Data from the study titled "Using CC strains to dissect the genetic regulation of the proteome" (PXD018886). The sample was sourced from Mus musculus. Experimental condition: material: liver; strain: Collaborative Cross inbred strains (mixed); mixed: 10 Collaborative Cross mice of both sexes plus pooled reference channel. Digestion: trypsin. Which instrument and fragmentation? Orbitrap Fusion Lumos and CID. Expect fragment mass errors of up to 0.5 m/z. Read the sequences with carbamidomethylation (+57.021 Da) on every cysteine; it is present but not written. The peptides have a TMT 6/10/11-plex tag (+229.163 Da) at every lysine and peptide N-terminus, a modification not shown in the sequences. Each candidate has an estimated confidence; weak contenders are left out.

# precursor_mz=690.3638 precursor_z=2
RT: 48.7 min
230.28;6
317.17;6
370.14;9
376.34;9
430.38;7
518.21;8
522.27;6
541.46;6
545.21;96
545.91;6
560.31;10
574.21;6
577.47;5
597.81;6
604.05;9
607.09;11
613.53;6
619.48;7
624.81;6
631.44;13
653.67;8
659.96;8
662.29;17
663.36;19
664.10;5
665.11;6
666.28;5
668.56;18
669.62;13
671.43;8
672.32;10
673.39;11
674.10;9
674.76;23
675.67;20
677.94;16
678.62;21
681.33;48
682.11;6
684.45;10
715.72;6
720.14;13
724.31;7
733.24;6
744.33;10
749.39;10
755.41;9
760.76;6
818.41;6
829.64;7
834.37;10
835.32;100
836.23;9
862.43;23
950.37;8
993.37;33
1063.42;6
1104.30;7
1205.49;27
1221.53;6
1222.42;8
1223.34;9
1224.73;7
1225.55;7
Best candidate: SLDFGIMPDR
Est. probability: 99%
Theoretical neutral mass: 1378.7118 Da; Intensity explained: 46%; Cleavages seen: 7 of 9; Residues whose order the peaks leave open: F4-G5, P8-D9
Ion assignments: 317.17 (b1), 370.14 (y3-NH3), 518.21 (y4), 545.21 (b3), 681.33 (precursor-H2O++), 749.39 (b5), 818.41 (y7-NH3), 834.37 (a6), 835.32 (y7), 836.23 (y7 isotope), 862.43 (b6), 950.37 (y8), 993.37 (b7), 1063.42 (y9), 1205.49 (b9)